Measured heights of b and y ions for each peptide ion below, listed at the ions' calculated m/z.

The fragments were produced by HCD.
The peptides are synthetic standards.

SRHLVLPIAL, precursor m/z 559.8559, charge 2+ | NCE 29
132.102; 100.0 "y1"
203.139; 18.6 "y2"
353.722; 23.1 "b6²⁺"
402.248; 60.3 "b7²⁺"
413.276; 19.0 "y4"
458.790; 30.1 "b8²⁺"
494.309; 17.7 "b9²⁺"
526.360; 7.2 "y5"
593.352; 20.7 "b5"
706.436; 70.7 "b6"
916.573; 22.0 "b8"
987.610; 9.1 "b9"

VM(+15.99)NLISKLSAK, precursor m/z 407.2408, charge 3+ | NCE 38
147.113; 66.6 "y1"
218.150; 41.4 "y2"
247.111; 56.2 "b2"
273.684; 1.4 "y5²⁺"
305.182; 100.0 "y3"
317.200; 4.6 "y6²⁺"
361.154; 71.9 "b3"
373.742; 3.4 "y7²⁺"
418.266; 77.0 "y4"
430.284; 1.7 "y8²⁺"
474.238; 18.2 "b4"
546.361; 23.8 "y5"
587.322; 2.0 "b5"
633.393; 93.1 "y6"
746.477; 45.4 "y7"
859.561; 10.6 "y8"
973.604; 2.9 "y9"

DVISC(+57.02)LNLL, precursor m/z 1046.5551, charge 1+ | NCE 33
132.102; 0.7 "y1"
215.103; 72.9 "b2"
245.186; 6.7 "y2"
328.187; 100.0 "b3"
359.229; 5.9 "y3"
415.219; 35.5 "b4"
472.313; 2.8 "y4"
575.249; 25.8 "b5"
632.344; 1.8 "y5"
688.333; 14.5 "b6"
719.376; 1.1 "y6"
802.376; 9.4 "b7"
915.460; 18.4 "b8"

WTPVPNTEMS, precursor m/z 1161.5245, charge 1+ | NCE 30
237.090; 5.1 "y2"
288.134; 8.4 "b2"
467.181; 3.3 "y4"
484.255; 5.4 "b4"
678.276; 100.0 "y6"
874.398; 16.0 "y8"
975.445; 3.2 "y9"